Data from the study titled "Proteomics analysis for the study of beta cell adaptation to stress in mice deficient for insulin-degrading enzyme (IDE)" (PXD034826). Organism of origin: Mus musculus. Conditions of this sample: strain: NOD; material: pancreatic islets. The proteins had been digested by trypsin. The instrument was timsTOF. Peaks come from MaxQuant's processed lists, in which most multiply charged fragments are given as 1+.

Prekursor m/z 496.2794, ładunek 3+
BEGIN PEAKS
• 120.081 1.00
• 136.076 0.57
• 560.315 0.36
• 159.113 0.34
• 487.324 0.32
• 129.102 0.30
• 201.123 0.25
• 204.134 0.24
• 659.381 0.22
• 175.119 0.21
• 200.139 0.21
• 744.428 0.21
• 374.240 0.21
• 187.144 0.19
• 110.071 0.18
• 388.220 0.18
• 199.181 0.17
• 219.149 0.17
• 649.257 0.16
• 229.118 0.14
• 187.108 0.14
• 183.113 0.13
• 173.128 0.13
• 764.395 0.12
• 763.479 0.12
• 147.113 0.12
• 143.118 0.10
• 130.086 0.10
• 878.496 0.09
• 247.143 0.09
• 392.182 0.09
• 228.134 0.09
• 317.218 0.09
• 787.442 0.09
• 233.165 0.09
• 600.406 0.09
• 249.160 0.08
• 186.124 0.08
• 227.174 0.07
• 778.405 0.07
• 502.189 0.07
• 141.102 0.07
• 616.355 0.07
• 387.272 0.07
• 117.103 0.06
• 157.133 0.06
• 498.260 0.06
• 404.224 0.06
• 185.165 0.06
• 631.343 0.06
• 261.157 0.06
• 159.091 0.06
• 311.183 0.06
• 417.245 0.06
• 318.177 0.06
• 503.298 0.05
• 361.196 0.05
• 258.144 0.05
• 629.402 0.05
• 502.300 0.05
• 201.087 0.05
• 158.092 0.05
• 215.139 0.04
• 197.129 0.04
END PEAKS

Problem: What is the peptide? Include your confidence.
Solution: SVAESLLQVGVTQR
ID confidence: 0.99
Also possible: none close

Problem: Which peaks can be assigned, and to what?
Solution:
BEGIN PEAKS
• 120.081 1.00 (none)
• 136.076 0.57 (none)
• 560.315 0.36 (y5)
• 159.113 0.34 (a2)
• 487.324 0.32 (none)
• 129.102 0.30 (none)
• 201.123 0.25 (none)
• 204.134 0.24 (none)
• 659.381 0.22 (y6)
• 175.119 0.21 (y1)
• 200.139 0.21 (none)
• 744.428 0.21 (none)
• 374.240 0.21 (none)
• 187.144 0.19 (none)
• 110.071 0.18 (none)
• 388.220 0.18 (none)
• 199.181 0.17 (none)
• 219.149 0.17 (none)
• 649.257 0.16 (none)
• 229.118 0.14 (none)
• 187.108 0.14 (b2)
• 183.113 0.13 (none)
• 173.128 0.13 (none)
• 764.395 0.12 (none)
• 763.479 0.12 (none)
• 147.113 0.12 (none)
• 143.118 0.10 (none)
• 130.086 0.10 (none)
• 878.496 0.09 (none)
• 247.143 0.09 (none)
• 392.182 0.09 (none)
• 228.134 0.09 (none)
• 317.218 0.09 (none)
• 787.442 0.09 (y7)
• 233.165 0.09 (none)
• 600.406 0.09 (none)
• 249.160 0.08 (none)
• 186.124 0.08 (none)
• 227.174 0.07 (none)
• 778.405 0.07 (none)
• 502.189 0.07 (none)
• 141.102 0.07 (none)
• 616.355 0.07 (none)
• 387.272 0.07 (none)
• 117.103 0.06 (none)
• 157.133 0.06 (none)
• 498.260 0.06 (none)
• 404.224 0.06 (y3)
• 185.165 0.06 (none)
• 631.343 0.06 (none)
• 261.157 0.06 (none)
• 159.091 0.06 (none)
• 311.183 0.06 (none)
• 417.245 0.06 (none)
• 318.177 0.06 (none)
• 503.298 0.05 (y4)
• 361.196 0.05 (none)
• 258.144 0.05 (b3)
• 629.402 0.05 (none)
• 502.300 0.05 (none)
• 201.087 0.05 (none)
• 158.092 0.05 (y1-NH3)
• 215.139 0.04 (none)
• 197.129 0.04 (none)
END PEAKS

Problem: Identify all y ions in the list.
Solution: y1, y3, y4, y5, y6 and y7.